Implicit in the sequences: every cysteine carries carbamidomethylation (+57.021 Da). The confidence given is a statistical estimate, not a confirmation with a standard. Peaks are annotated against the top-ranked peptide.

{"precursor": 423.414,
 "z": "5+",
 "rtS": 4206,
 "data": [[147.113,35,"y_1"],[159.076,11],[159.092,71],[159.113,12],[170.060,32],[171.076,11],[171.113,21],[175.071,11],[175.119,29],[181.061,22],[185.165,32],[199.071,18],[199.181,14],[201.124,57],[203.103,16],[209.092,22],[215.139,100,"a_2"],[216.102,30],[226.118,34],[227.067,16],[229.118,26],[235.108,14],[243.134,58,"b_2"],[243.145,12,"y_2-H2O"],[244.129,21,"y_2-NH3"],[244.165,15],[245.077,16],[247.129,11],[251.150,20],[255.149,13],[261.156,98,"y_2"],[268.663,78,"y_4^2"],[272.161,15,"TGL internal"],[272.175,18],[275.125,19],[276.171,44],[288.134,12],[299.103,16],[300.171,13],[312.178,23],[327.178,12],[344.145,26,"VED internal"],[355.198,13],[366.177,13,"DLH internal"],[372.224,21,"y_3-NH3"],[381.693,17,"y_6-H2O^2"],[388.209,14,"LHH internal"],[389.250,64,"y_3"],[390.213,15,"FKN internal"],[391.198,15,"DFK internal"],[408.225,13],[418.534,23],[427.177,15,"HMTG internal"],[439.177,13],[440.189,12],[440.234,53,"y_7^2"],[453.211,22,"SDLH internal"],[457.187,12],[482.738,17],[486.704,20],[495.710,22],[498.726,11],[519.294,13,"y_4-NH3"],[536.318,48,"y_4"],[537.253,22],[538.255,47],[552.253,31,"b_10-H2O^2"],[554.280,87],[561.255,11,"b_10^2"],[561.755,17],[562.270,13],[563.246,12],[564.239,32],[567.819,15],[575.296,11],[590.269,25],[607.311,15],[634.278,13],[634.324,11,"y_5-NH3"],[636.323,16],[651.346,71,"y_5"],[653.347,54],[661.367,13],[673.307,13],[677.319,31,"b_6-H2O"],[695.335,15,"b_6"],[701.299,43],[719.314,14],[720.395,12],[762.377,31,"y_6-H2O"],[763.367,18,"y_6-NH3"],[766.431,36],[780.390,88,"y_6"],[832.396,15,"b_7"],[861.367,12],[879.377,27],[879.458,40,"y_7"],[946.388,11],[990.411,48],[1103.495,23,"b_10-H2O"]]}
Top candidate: LESDLHHMTGLVEDFKNK
Estimated confidence: confident
PTMs: none; Matched intensity: 43%; Bond coverage: 11 of 17; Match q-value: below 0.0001; Order taken from the database: L1-E2, S3-H6, M8-G10

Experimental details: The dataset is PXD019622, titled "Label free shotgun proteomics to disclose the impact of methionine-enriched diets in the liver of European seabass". The sample was taken from Dicentrarchus labrax. Sample details: material: liver; time: 85 days of feeding. Digest: trypsin. Instrument = Q Exactive.